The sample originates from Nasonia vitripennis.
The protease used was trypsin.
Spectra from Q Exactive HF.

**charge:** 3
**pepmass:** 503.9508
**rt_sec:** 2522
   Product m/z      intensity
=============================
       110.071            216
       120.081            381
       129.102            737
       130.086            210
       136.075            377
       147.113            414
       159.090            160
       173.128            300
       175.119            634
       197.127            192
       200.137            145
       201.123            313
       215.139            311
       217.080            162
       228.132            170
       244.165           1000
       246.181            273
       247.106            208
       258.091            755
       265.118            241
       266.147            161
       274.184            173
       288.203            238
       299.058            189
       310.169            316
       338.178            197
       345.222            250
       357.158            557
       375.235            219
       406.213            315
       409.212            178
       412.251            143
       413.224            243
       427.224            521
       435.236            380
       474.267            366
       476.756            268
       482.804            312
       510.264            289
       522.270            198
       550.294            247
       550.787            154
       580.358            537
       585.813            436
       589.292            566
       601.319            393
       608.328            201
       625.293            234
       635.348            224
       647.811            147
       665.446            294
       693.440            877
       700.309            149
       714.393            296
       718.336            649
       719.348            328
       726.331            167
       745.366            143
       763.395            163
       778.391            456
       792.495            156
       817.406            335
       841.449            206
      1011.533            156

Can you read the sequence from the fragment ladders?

In neutral form, the 3+ precursor at m/z 503.9508 has a mass of 1508.831 Da.

y series, C-terminal residue first, counted from water plus a proton (19.018):
y1 175.119: +156.101 = R
y2 274.184: +99.065 = V
y3 345.222: +71.038 = A
y4 474.267: +129.045 = E
y5 589.292: +115.025 = D
y6 718.336: +129.044 = E
y7 817.406: +99.070 = V
What is left from the last y ion to MH+: 692.43 = a gap, not read here

Take a proton (1.007) as the start and read the b series from the N-terminus:
b2 228.132: +227.125 = a gap that fits A + R, or L/I + N, or Q + V (order open)
b 580.358: +352.226 = a gap, not read here
b 693.440: +113.082 = L/I

The steps fix [227.125][352.226]LVEDEAVR, where a mass stands for residues that they leave open. Any L could be I.

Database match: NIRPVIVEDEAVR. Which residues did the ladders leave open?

- NI: calculated 227.127, observed 227.125
- RPV: calculated 352.222, observed 352.226
Total: 1508.831 Da calculated, 1508.831 Da from the precursor.

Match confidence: confident, 99%
Ions assigned: 175.119 y1 | 274.184 y2 | 345.222 y3 | 474.267 y4 | 589.292 y5 | 718.336 y6 | 817.406 y7 | 409.212 y7²⁺ | 228.132 b2 | 580.358 b5 | 693.440 b6 | 1011.533 y9-H2O | 200.137 a2 | 665.446 a6